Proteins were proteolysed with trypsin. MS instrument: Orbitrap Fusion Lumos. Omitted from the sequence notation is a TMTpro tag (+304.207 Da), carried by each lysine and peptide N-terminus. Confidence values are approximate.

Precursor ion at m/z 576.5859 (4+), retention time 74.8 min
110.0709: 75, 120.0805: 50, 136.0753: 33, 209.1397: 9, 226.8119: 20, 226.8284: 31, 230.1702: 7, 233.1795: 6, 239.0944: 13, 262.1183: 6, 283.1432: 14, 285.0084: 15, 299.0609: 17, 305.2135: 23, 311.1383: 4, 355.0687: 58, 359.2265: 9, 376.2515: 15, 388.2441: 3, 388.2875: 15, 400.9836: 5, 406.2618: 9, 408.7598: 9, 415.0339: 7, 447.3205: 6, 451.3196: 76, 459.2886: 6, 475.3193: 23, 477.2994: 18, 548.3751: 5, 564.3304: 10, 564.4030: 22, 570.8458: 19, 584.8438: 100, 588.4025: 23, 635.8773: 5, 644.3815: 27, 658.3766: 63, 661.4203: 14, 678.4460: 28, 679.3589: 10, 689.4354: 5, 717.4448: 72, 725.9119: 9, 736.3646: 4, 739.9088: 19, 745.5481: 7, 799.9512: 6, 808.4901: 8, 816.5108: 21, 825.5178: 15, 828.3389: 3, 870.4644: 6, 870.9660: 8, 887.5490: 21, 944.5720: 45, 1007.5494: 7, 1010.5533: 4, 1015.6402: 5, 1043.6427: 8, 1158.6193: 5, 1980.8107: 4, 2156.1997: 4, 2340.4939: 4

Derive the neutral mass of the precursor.
Using (m/z − 1.00728) × 4, the mass is 2302.314 Da.

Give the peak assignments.
451.3196 is y1+ +K | 564.4030 is y2+ +L | 678.4460 is y3+ +N | 825.5178 is y4+ +F | 406.2618 is b1+ +T | 477.2994 is b2+ +A | 564.3304 is b3+ +S | 679.3589 is b4+ +N(deam) | 584.8438 is b6++ +GK | 658.3766 is b7++ +F | 739.9088 is b8++ +Y | 870.4644 is b10++ +FN | 661.4203 is y3-NH3+ | 808.4901 is y4-NH3+ | 459.2886 is b2-H2O+ | 262.1183 is internal FN | 283.1432 is internal FY-CO | 311.1383 is internal FY | 120.0805 is immonium F | 136.0753 is immonium Y | 305.2135 is whole tag | 870.9660 is b10++ M+1

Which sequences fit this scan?
  TASN(deam)GKFYFNLK [0.99]

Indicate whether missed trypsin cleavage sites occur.
1 (after K6).

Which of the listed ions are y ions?
y1, y2, y3 and y4.

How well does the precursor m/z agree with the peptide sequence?
The theoretical value, m/z 576.5859, yields a relative error of +0.1 ppm.

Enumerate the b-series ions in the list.
b1, b2, b3, b4, b6, b7, b8 and b10.